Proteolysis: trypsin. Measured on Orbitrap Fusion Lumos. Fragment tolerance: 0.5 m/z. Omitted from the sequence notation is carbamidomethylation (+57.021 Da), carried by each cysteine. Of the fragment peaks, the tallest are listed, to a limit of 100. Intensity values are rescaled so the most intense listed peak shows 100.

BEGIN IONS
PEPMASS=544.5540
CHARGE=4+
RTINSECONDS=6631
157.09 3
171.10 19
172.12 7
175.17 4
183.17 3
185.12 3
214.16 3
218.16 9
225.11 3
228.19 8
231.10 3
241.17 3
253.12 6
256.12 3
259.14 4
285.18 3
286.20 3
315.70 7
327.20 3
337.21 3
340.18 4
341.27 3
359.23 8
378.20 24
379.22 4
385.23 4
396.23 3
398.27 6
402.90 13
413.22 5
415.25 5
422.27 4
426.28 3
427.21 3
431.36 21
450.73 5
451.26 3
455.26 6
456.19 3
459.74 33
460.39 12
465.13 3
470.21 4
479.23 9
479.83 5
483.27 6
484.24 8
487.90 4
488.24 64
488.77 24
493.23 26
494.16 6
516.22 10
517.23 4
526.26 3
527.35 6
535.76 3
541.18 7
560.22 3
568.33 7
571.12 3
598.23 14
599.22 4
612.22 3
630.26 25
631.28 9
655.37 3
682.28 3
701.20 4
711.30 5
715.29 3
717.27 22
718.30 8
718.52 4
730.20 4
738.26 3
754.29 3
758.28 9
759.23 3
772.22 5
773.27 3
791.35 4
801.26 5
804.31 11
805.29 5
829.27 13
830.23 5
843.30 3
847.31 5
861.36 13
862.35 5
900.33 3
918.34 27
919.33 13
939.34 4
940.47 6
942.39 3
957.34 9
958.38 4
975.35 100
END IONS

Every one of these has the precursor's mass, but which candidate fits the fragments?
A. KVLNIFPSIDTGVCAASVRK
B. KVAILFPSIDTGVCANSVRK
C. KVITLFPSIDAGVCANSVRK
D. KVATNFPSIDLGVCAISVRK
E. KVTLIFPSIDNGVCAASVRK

Candidate A, KVLNIFPSIDTGVCAASVRK. Tally of matched b and y ions: 21 for A, 6 for B, 9 for C, 8 for D and 9 for E.

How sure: 0.99
Ion assignments:
| m/z | ion |
|---|---|
| 171.10 | b(3)^2+ |
| 455.26 | b(4) |
| 568.33 | b(5) |
| 791.35 | y(7) |
| 804.31 | y(15)^2+ |
| 861.36 | y(16)^2+ |
| 918.34 | y(17)^2+ |